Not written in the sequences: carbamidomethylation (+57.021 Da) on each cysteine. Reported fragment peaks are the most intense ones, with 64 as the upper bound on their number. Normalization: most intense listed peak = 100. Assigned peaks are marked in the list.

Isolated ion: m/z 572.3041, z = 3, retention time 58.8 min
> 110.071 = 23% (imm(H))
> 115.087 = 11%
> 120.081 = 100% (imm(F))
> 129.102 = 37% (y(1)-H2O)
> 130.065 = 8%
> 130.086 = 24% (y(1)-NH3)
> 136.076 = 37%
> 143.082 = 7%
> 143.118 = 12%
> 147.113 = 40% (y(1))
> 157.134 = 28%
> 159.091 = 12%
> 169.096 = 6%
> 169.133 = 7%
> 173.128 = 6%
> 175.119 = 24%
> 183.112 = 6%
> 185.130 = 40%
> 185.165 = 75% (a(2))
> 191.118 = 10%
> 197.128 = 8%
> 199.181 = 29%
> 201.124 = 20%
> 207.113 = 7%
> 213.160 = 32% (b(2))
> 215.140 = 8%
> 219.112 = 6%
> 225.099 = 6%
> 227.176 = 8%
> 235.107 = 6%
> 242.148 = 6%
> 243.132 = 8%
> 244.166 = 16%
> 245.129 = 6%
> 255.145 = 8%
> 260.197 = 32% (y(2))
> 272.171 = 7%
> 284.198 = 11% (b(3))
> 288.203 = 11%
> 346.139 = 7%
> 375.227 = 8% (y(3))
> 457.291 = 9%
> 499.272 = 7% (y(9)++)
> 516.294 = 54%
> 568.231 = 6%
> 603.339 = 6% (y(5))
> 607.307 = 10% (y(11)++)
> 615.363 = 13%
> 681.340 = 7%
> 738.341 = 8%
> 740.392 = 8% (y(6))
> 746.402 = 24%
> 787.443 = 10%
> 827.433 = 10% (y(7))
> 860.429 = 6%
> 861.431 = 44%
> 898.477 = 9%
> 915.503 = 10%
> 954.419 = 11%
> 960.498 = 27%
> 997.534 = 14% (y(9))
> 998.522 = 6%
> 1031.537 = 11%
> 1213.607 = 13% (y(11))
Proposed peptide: VLAAFSEGLSHLDN[Deamidated]LK
Probability: 99%
Elemental formula: C77H123N19O25 | Mass error: -1.9 ppm | Intensity explained: 42% | Source protein: Hemoglobin subunit beta-1/2 (HBB1, P02057) | Position in protein: 68-83 | Neutral mass: 1713.890 Da

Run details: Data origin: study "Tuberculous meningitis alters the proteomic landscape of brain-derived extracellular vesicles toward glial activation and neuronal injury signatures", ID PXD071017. Species sampled: Oryctolagus cuniculus. Sample conditions: material: brain-derived extracellular vesicles. Digestion was done with trypsin. Instrument | Orbitrap Exploris 240.